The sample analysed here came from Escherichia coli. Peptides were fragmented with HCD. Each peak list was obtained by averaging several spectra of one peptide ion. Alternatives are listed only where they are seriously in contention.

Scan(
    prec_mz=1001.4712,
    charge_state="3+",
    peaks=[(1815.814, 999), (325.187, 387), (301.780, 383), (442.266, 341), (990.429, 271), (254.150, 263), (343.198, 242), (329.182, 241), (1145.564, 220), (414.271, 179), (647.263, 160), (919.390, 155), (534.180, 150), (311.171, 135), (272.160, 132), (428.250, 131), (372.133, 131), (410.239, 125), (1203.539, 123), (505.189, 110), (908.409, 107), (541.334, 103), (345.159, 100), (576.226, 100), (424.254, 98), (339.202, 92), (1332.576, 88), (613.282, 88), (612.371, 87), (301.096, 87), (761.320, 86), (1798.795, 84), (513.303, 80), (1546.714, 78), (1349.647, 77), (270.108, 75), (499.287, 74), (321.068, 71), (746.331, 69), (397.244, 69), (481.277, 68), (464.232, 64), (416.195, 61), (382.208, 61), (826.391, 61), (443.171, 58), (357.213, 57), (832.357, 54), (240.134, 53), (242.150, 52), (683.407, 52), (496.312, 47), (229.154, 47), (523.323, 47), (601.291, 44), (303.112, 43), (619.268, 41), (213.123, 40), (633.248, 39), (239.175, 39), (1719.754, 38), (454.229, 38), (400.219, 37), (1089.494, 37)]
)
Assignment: ALSAVVAAC[Carbamidomethyl]C[Carbamidomethyl]ALPGDTLENVASAC[Carbamidomethyl]HWMK (0.99)
Modifications: carbamidomethylation on C9, carbamidomethylation on C10 and carbamidomethylation on C24
Elemental formula: C127H204N36O40S4
Calculated monoisotopic mass: 3001.3918 Da
Intensity explained: 65%
Protein: Hydroxyethylthiazole kinase (thiM, P76423)
Position in protein: 202-229
Organism: Escherichia coli
Labelled peaks:
mz,ion
242.150,int VAA
254.150,b3-H2O
270.108,int PGD
272.160,b3
303.112,int AAC[Carbamidomethyl]
321.068,int C[Carbamidomethyl]C[Carbamidomethyl]
325.187,b4-H2O
329.182,int VASA
339.202,int ALPG
343.198,b4
345.159,int C[Carbamidomethyl]AL
357.213,int SAVV
414.271,a5
424.254,b5-H2O
442.266,b5
464.232,y3
505.189,int C[Carbamidomethyl]C[Carbamidomethyl]AL
523.323,b6-H2O
541.334,b6
601.291,y4
612.371,b7
613.282,int PGDTLE
683.407,b8
761.320,y5
832.357,y6
908.409,y16^2+
919.390,y7
990.429,y8
1089.494,y9
1203.539,y10
1332.576,y11
1546.714,y13
1798.795,y16-NH3
1815.814,y16